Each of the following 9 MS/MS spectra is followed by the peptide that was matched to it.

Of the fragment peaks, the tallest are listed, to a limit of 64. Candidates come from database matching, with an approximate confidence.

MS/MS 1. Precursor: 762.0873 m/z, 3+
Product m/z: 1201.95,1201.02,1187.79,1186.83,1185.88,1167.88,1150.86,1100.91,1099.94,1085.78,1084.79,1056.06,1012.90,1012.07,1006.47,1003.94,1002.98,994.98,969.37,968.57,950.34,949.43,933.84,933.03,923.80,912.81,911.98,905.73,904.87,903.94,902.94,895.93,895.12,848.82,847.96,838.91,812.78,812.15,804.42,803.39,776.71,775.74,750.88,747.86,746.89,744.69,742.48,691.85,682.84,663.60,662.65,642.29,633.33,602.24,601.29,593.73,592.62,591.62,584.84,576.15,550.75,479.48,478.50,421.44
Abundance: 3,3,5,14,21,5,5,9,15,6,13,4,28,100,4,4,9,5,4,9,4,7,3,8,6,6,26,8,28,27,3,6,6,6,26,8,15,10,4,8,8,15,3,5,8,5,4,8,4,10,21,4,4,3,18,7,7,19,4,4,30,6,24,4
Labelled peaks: y10^2 at 550.75, y17^2 at 911.98, y4 at 478.50, b11 at 1185.88, y6 at 662.65, y5 at 591.62, y11^2 at 601.29, y7 at 775.74, y10 at 1099.94, b11+i at 1186.83, b10 at 1084.79, y6+i at 663.60, b15^2 at 812.15, y10+i at 1100.91, y9 or y19-H2O^2 at 1002.98, b16-H2O^2 at 838.91, b13^2 at 691.85, y7+i at 776.71, y5+i at 592.62, y4+i at 479.48, b10+i at 1085.78, y3 at 421.44, y11 at 1201.02
Proposed peptide: YVSLGEQHGLTPVQLALGFVR
Certainty: 0.99
Elemental formula: C105H166N28O29
Error: +1.1 ppm
Bond coverage: 9 of 20
Organism: Selaginella moellendorffii

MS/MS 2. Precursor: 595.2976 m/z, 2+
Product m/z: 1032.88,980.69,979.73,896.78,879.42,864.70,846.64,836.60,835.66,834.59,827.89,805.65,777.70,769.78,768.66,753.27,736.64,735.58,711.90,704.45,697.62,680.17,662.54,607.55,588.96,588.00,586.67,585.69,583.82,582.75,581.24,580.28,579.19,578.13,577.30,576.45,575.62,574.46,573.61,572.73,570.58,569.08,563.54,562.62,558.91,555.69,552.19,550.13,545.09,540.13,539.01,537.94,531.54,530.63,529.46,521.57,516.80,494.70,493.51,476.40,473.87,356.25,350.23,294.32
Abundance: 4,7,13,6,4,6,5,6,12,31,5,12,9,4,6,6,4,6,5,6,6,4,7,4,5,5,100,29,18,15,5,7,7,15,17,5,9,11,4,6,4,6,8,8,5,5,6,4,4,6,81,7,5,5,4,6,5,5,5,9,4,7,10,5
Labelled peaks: parent-H2O^2 at 586.67, y9^2 at 539.01, y8 at 979.73, y8+i at 980.69, y2 at 294.32, b8-NH3 at 879.42
Proposed peptide: LPDEQNAQFK
Certainty: 0.99
Elemental formula: C52H80N14O18
Error: +2.6 ppm
Bond coverage: 3 of 9

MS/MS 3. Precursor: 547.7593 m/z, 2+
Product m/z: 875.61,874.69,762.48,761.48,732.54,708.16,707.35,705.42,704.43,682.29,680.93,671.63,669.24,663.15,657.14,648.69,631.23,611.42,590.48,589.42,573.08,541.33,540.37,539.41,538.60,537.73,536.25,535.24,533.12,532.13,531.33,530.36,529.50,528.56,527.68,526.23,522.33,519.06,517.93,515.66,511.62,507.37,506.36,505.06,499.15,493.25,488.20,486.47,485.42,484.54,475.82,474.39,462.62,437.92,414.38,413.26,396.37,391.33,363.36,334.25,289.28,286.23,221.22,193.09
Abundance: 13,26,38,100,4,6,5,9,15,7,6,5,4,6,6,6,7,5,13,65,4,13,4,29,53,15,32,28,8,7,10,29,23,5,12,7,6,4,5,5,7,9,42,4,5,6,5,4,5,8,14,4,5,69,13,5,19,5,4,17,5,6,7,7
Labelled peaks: y7 at 761.48, y8^2 at 437.92, y5 at 589.42, parent-H2O^2 at 538.60, b5 at 506.36, y7+i at 762.48, y8 at 874.69, b3 at 334.25, y6 at 704.43, y5+i at 590.48, y8+i at 875.61, b5+i at 507.37, b2 at 221.22, b4 at 391.33, y4-H2O at 474.39, b7 at 732.54
Proposed peptide: GYLGDPESTR
Certainty: 0.99
Elemental formula: C46H71N13O18
Error: +0.0 ppm
Bond coverage: 5 of 9

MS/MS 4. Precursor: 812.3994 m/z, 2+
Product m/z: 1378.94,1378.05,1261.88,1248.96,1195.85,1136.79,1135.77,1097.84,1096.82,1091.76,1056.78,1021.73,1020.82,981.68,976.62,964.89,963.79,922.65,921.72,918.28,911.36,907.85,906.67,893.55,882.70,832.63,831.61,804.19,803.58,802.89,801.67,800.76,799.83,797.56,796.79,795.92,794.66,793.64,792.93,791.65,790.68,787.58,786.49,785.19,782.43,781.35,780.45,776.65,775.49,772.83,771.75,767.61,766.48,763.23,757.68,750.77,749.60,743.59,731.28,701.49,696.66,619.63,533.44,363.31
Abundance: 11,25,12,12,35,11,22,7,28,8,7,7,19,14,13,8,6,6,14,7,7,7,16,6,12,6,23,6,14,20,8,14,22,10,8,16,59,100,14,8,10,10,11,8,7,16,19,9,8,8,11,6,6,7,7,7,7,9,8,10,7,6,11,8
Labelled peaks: y7 at 793.64, y7+i at 794.66, y12 at 1378.05, b7 at 831.61, y10 at 1135.77, y9 at 1020.82, y8 at 906.67, parent-H2O^2 at 803.58, b11 at 1261.88, y11 at 1248.96, y12+i at 1378.94, y10+i at 1136.79, y5 at 533.44, b6-NH3 at 701.49, y7-NH3 at 776.65, y3 at 363.31, b9 at 1091.76, y7-H2O at 775.49, y9+i at 1021.73, y6 at 696.66, y8+i at 907.85, y13^2 at 763.23, b7+i at 832.63
Proposed peptide: VM(+15.99)ELDNLPYGLSEK
Certainty: 0.99
Elemental formula: C71H114N16O25S
Error: -1.2 ppm
Bond coverage: 10 of 13
Organism: Selaginella moellendorffii

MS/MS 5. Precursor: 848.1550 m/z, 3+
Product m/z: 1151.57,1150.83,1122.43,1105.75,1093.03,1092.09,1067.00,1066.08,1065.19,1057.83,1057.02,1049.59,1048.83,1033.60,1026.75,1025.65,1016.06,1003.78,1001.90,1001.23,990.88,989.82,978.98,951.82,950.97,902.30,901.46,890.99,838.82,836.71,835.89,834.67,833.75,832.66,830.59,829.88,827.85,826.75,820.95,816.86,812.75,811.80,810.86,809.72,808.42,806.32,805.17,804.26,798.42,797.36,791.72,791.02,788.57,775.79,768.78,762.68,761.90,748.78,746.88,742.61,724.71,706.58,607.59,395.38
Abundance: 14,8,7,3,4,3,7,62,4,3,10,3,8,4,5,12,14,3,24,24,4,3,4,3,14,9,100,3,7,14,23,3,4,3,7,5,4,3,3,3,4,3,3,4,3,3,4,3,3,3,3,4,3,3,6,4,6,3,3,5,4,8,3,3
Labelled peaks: y17^2 at 901.46, y20^2 at 1066.08, y19^2 at 1001.23, y18^2 at 950.97, y20-H2O^2 or y20-NH3^2 at 1057.02, y22^2 or b11 at 1150.83, b10-H2O at 1033.60
Proposed peptide: ELGIETVPVLVGPFTYLSLAKPAK
Certainty: 0.90
Elemental formula: C121H196N26O33
Error: -1.0 ppm
Bond coverage: 4 of 23

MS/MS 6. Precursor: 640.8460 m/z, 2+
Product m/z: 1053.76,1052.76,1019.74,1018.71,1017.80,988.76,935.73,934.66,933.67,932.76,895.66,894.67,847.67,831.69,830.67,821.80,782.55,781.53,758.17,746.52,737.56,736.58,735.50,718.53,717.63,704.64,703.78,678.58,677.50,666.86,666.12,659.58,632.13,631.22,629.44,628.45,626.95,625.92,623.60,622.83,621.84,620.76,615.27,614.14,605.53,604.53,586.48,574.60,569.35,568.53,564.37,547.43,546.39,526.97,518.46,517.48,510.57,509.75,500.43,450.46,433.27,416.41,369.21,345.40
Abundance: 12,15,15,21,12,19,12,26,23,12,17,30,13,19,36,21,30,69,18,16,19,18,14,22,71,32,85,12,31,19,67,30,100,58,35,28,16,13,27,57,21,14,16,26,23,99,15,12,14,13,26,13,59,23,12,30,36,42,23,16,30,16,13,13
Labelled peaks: parent-H2O^2 at 632.13, y5 at 604.53, y6 at 717.63, b5-H2O at 546.39, y7 at 830.67, b6 at 677.50, b4-H2O at 433.27, y4 at 517.48, b5 at 564.37, y5+i at 605.53, y4-NH3 at 500.43, y6+i at 718.53, y7+i at 831.69, y9 at 988.76, a7 at 736.58, y3 at 416.41, b7-H2O at 746.52, y5-H2O at 586.48, b5-H2O+i at 547.43, y4+i at 518.46, b6+i at 678.58
Proposed peptide: EYSALLSTIQR
Certainty: 0.99
Elemental formula: C56H93N15O19
Error: +0.2 ppm
Bond coverage: 6 of 10

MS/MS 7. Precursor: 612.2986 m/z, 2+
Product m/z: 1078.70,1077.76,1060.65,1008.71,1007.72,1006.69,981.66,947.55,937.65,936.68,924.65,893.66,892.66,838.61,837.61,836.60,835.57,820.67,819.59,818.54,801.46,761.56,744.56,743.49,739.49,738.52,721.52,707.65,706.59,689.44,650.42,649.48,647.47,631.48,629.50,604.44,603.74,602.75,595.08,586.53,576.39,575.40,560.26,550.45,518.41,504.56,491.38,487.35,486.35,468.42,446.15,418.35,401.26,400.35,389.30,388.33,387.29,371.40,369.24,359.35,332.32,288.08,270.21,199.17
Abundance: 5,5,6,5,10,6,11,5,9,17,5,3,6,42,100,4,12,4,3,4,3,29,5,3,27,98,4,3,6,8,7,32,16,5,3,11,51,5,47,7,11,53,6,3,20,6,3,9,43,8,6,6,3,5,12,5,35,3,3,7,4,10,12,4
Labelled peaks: y8 at 837.61, y7 at 738.52, y6 at 575.40, parent-H2O^2 at 603.74, b5 at 486.35, y8+i at 838.61, b4 at 387.29, b6 at 649.48, y7+i at 739.49, y5 at 518.41, y9 at 936.68, y4 at 389.30, b3-H2O at 270.21, b8 at 835.57, y6+i at 576.39, y10 at 1007.72, b3 or y6^2 at 288.08, y9+i at 937.65, b5+i at 487.35, b7-NH3 at 689.44, b5-H2O at 468.42, b6+i at 650.42, a4 at 359.35, b7 at 706.59, y10^2 at 504.56, b11-NH3 at 1060.65, b10 at 1006.69, b9 at 892.66, b6-H2O at 631.48, b4+i at 388.33, b11 at 1077.76, y10+i at 1008.71, b8+i at 836.60, b2-H2O at 199.17, y3 at 332.32, y7-NH3 at 721.52, b4-H2O at 369.24, b7+i at 707.65, y4-H2O at 371.40, b9+i at 893.66
Proposed peptide: DTAVVYGEGNAK
Certainty: 0.99
Elemental formula: C52H82N14O20
Error: -0.3 ppm
Bond coverage: 10 of 11

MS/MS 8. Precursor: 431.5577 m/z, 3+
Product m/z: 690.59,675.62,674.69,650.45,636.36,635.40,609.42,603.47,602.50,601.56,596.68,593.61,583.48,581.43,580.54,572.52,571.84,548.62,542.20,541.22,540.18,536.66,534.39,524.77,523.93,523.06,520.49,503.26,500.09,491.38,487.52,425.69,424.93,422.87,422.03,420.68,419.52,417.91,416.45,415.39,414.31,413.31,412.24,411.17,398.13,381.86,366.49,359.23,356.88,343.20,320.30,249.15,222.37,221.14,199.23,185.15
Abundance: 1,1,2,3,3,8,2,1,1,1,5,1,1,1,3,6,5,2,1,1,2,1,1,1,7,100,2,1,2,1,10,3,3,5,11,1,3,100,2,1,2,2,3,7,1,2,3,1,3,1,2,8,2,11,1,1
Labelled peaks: y9^2 at 523.06, a2 at 221.14, y7-H2O^2 or y7-NH3^2 at 422.03, y8^2 at 487.52, b2 at 249.15, y6^2 at 366.49, b3 at 320.30
Proposed peptide: TFALEGDDLRR
Certainty: 0.95
Elemental formula: C55H89N17O19
Error: -0.6 ppm
Bond coverage: 3 of 10
Organism: Selaginella moellendorffii

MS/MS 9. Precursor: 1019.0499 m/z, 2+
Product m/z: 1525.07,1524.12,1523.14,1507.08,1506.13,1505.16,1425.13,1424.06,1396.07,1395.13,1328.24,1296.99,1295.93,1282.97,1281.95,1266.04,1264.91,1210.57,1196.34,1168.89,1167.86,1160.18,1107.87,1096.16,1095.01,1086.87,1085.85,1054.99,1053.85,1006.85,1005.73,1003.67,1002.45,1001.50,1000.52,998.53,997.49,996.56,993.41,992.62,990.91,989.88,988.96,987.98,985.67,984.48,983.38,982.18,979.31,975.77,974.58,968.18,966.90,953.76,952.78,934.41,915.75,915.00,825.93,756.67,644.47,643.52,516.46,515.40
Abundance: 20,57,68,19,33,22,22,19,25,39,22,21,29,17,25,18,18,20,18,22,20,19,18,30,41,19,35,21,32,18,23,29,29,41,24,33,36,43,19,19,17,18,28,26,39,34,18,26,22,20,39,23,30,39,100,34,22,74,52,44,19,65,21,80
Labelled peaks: y9 at 952.78, y4 at 515.40, b16 at 1523.14, y6 at 643.52, b16+i at 1524.12, y7 at 756.67, y9+i at 953.76, b14 at 1395.13, b11 at 1085.85, y18^2 at 934.41, y10 at 1053.85, y12 at 1295.93, b13 at 1281.95, b14+i at 1396.07, b16-H2O at 1505.16, y10+i at 1054.99, y12+i at 1296.99, y4+i at 516.46, y11 at 1167.86, b11+i at 1086.87, y13 at 1424.06, y6+i at 644.47, b13-NH3 at 1264.91, b13+i at 1282.97
Proposed peptide: GISTAALQQNTPVLGAPGWR
Certainty: 0.99
Elemental formula: C90H145N27O27
Error: +2.4 ppm
Bond coverage: 9 of 19
Organism: Selaginella moellendorffii

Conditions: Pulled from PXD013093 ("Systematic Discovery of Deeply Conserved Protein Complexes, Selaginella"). The sample was taken from Selaginella moellendorffii. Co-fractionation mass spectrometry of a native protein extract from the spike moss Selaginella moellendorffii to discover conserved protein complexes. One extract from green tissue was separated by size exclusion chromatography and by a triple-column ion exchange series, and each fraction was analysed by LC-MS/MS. Proteins were digested with trypsin. The instrument was Orbitrap Fusion Lumos. Low-resolution MS/MS; allow 0.5 m/z on fragment masses.